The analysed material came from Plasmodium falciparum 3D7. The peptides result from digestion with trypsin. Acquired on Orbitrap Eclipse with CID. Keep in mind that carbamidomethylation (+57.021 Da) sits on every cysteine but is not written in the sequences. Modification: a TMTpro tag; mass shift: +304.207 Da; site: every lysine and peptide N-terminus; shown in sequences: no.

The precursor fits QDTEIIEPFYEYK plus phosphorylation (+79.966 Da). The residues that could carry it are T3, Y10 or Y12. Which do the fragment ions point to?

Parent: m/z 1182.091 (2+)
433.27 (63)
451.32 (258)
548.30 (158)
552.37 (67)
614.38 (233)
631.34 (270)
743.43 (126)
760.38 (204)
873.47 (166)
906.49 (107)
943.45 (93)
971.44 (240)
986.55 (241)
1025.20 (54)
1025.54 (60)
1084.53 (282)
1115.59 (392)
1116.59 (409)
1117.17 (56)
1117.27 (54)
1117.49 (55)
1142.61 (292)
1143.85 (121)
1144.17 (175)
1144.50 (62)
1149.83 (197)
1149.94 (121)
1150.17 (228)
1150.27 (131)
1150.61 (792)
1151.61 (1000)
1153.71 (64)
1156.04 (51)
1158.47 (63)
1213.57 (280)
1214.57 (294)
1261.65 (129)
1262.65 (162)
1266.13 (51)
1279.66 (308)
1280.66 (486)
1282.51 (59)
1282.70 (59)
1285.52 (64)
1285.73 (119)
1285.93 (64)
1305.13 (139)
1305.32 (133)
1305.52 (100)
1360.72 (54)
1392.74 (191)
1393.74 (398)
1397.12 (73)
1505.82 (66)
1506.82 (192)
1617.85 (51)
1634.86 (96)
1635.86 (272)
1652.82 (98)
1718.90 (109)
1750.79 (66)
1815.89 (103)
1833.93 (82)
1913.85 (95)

The peptide is QDT[+79.9663]EIIEPFYEYK; the site is T3. Putting the modification on T3 matches b6 at 1084.53, y6 at 1150.61 and y7 at 1279.66; putting it on Y10 does not. With the modification on T3 there is a fit to b6 at 1084.53, y6 at 1150.61 and y7 at 1279.66; with it on Y12 there is not.

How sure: 99%
Peak annotations:
433.27 b1
451.32 y1
548.30 b2
614.38 y2
631.34 b3-98
743.43 y3
760.38 b4-98
873.47 b5-98
906.49 y4
943.45 a5
971.44 b5
986.55 b6-98
1084.53 b6
1115.59 b7-98
1116.59 b7-98 isotope
1150.61 y6
1151.61 y6 isotope
1213.57 b7
1214.57 b7 isotope
1261.65 y7-18
1262.65 y7-18 isotope
1279.66 y7
1392.74 y8
1505.82 y9
1617.85 y10-17
1634.86 y10
1815.89 y11